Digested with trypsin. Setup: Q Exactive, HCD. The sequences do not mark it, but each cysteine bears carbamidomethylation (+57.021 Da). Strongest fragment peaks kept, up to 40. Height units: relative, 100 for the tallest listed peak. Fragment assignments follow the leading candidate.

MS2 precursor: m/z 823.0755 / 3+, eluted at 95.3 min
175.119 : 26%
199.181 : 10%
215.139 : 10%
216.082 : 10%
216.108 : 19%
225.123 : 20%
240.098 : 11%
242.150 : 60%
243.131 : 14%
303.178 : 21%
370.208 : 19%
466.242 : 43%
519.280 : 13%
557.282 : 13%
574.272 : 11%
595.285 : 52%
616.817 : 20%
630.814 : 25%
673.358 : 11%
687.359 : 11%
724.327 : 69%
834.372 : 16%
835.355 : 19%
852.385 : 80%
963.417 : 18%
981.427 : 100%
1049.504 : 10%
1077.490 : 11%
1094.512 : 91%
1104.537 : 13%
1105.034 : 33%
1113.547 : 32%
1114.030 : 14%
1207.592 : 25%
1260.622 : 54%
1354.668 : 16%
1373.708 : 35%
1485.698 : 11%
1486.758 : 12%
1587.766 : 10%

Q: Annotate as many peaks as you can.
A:
175.119: y1
303.178: y2
466.242: y3
595.285: y4
724.327: y5
852.385: y6
981.427: y7
1094.512: y8
1207.592: y9
1354.668: y10
1485.698: y11
1049.504: y16^2
242.150: b2
370.208: b3
1113.547: b9
557.282: b9^2
1260.622: b10
630.814: b10^2
1373.708: b11
687.359: b11^2
834.372: y6-H2O
835.355: y6-NH3
963.417: y7-H2O
1077.490: y8-NH3
1104.537: y17-H2O^2
1105.034: y17-NH3^2
225.123: b2-NH3

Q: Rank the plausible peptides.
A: LQQLFNHTMFILEQEEYQR
Chance of being right: 0.99
Also possible: -

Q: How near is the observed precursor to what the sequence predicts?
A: m/z calculated: 823.0740. Resulting error: +1.8 ppm.